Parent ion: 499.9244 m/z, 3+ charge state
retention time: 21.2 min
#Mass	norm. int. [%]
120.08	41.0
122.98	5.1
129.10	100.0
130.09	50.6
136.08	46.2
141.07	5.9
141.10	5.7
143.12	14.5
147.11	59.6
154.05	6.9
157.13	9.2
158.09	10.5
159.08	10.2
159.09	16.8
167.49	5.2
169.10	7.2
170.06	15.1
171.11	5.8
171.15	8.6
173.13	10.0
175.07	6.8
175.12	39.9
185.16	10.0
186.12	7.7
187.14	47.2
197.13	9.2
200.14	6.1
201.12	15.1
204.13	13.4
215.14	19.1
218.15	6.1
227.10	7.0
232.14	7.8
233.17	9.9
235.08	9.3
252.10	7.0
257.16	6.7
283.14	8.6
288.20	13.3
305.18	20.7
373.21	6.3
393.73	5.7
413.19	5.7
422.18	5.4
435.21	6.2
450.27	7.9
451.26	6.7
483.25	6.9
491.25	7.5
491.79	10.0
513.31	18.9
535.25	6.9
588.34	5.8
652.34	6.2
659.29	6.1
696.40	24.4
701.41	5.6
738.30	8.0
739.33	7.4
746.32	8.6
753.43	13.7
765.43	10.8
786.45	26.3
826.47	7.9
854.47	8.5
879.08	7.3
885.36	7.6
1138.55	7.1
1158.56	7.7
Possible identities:
- AM(diox)RPGGGSPAAPAGLR - less likely
Fragment matches: y1-NH3+ 158.09 | y1+ 175.12 | b2+ 235.08 | y5++ 257.16 | y2+ 288.20 | b9-H2O++ 413.19 | b9++ 422.18 | y5+ 513.31 | b7+ 659.29 | b8+ 746.32

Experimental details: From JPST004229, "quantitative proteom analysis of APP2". The sample under study is from Arabidopsis thaliana. The protein sample was treated with trypsin for digestion. Tandem mass spectra were obtained on Orbitrap Exploris 480 by means of HCD fragmentation.